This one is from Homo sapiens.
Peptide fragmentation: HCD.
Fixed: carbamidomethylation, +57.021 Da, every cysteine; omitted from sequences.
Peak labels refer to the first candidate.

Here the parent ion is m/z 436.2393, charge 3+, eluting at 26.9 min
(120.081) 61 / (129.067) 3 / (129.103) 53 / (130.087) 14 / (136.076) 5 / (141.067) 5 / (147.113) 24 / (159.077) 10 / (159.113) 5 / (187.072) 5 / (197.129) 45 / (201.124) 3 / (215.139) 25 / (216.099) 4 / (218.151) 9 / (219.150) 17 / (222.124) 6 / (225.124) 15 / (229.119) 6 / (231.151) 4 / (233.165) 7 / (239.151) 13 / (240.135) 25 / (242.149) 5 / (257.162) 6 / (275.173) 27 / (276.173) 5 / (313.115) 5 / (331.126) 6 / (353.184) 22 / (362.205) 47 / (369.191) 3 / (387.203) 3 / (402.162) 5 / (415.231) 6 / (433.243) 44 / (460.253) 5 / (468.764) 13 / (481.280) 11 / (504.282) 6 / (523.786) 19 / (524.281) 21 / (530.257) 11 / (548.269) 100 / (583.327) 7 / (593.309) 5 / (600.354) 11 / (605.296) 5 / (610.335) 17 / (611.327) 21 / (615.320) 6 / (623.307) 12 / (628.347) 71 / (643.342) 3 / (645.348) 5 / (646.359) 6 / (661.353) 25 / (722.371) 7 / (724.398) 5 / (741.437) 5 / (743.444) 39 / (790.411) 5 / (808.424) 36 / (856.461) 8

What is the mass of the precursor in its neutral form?
Subtract 1.00728 from the m/z and multiply the result by 3: 1305.696 Da.

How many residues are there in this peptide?
13 residues in total.

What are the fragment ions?
548.27 y6+ | 628.35 b6-H2O+ | 120.08 Imm-F | 129.10 y1-H2O+ | 362.21 y4+ | 433.24 y5+ | 808.42 y8+ | 275.17 y3+ | 661.35 y7+ | 147.11 y1+ | 353.18 b4-H2O+ | 130.09 y1-NH3+ | 468.76 y9++ | 481.28 b5-H2O+ | 530.26 y6-H2O+ | 159.08 AS internal | 218.15 y2+ | 856.46 b8-H2O+ | 504.28 y10++ | 229.12 LD internal | 257.16 y3-H2O+ | 415.23 y5-H2O+ | 646.36 b6+ | 331.13 DASG internal | 790.41 y8-H2O+ | 460.25 y9-NH3++ | 276.17 KF internal | 242.15 AVA internal | 187.07 DA internal | 741.44 b7-H2O+ | 141.07 AS-H2O internal | 216.10 ASG internal | 129.07 GA internal | 643.34 y7-H2O+ | 201.12 y2-NH3+

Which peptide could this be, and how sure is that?
EAVAKFLDASGAK (0.99)